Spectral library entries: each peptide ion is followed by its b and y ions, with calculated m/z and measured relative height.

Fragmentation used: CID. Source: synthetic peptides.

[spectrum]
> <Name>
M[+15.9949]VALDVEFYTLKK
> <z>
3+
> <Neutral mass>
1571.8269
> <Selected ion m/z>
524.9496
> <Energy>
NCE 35
mass,I(rel),Annotation
147.113,1,y1
194.650,1,y3²⁺
245.173,1,y4²⁺
247.111,11,b2
275.208,1,y2
318.148,5,b3
388.292,2,y3
400.239,8,y6²⁺
431.232,2,b4
489.340,13,y4
514.295,37,y8²⁺
546.259,6,b5
571.808,14,y9²⁺
628.350,34,y10²⁺
645.328,3,b6
652.403,7,y5
663.869,100,y11²⁺
713.403,21,y12²⁺
713.868,21,b12²⁺
774.370,5,b7
799.471,8,y6
921.439,2,b8
928.514,2,y7
1027.582,1,y8
1084.502,1,b9
1142.609,1,y9
1185.550,1,b10
1255.693,1,y10
1298.634,1,b11

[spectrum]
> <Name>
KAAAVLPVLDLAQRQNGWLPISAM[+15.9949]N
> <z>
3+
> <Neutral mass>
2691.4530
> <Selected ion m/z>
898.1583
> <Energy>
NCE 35
mass,I(rel),Annotation
271.176,1,b3
280.096,1,y2
342.214,1,b4
351.133,1,y3
438.165,4,y4
441.282,1,b5
546.345,1,b11²⁺
551.249,1,y5
554.366,1,b6
581.863,1,b12²⁺
648.302,36,y6
651.419,1,b7
701.848,1,y12²⁺
723.943,2,b14²⁺
750.487,1,b8
761.386,10,y7
765.878,1,y13²⁺
787.972,3,b15²⁺
801.396,1,y14²⁺
844.994,5,b16²⁺
857.938,1,y15²⁺
863.571,1,b9
873.505,1,b17²⁺
915.452,1,y16²⁺
947.466,1,y8
966.544,23,b18²⁺
971.994,1,y17²⁺
978.598,1,b10
1004.487,1,y9
1021.528,1,y18²⁺
1023.086,100,b19²⁺
1070.054,1,y19²⁺
1091.682,1,b11
1118.530,1,y10
1126.596,1,y20²⁺
1128.155,30,b21²⁺
1162.719,1,b12
1171.671,4,b22²⁺
1207.189,6,b23²⁺
1211.649,1,y22²⁺
1246.589,1,y11
1280.707,1,b24²⁺
1282.686,1,y24²⁺
1290.778,1,b13
1402.690,1,y12
1530.748,1,y13
1601.785,1,y14

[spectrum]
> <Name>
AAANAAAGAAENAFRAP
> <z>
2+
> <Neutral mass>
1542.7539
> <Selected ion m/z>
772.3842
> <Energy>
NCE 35
mass,I(rel),Annotation
328.162,1,b4
343.209,7,y3
399.199,2,b5
438.222,1,y8²⁺
470.236,2,b6
490.277,10,y4
502.251,1,y10²⁺
541.273,3,b7
561.314,3,y5
573.289,1,y12²⁺
598.294,2,b8
669.331,5,b9
675.357,5,y6
679.334,100,b15²⁺
701.347,2,y15²⁺
714.853,95,b16²⁺
736.866,2,y16²⁺
740.369,8,b10
804.400,6,y7
869.411,4,b11
875.437,8,y8
946.474,3,y9
983.454,3,b12
1003.496,11,y10
1054.491,8,b13
1074.533,6,y11
1145.570,3,y12
1201.560,9,b14
1216.607,1,y13
1330.650,1,y14
1357.661,12,b15
1401.687,1,y15
1428.698,2,b16

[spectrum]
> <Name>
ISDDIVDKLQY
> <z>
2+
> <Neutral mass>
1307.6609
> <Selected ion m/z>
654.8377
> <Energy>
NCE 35
mass,I(rel),Annotation
201.123,2,b2
310.140,9,y2
316.150,2,b3
383.211,1,y6²⁺
423.224,2,y3
431.177,13,b4
443.729,1,b8²⁺
500.271,9,b9²⁺
544.261,20,b5
551.319,6,y4
554.780,1,y9²⁺
564.301,100,b10²⁺
598.296,3,y10²⁺
643.330,10,b6
666.346,19,y5
758.357,9,b7
765.414,39,y6
878.498,5,y7
886.452,13,b8
993.525,2,y8
999.536,39,b9
1108.552,7,y9
1127.594,24,b10
1195.584,2,y10

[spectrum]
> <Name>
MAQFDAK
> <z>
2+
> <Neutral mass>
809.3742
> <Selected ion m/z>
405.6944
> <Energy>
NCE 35
mass,I(rel),Annotation
147.113,2,y1
203.085,31,b2
218.150,41,y2
304.656,8,y5²⁺
331.143,13,b3
333.177,3,y3
340.174,1,y6²⁺
478.212,2,b4
480.245,36,y4
593.239,41,b5
608.304,100,y5
664.276,1,b6
679.341,64,y6